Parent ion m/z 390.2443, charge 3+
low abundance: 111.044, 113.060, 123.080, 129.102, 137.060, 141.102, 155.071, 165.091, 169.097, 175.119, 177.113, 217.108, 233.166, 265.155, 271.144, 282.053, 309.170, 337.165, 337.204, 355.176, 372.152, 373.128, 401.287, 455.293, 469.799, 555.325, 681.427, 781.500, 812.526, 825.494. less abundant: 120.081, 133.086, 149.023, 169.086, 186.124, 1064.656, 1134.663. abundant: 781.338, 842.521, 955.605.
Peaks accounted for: 955.605 = y8, 842.521 = y7, 186.124 = a2, 175.119 = y1, 825.494 = y7-17, 401.287 = y3, 469.799 = y8-17(2+)
Rank 1: NVIGIRDILR
Estimated confidence: very likely
Precursor mass error: +1.9 ppm
Explained intensity: 38%
Species: Homo sapiens
Order not shown by the fragments: N1-V2, G4-D7

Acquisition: Species: Homo sapiens. Conditions of this sample: material: primary tumor tissue (colon); clinical group: colorectal adenocarcinoma; extract: HLA class I peptides (W6/32 immunoprecipitation). Which protease was used? None; the peptides were measured undigested. Instrument | Orbitrap Ascend.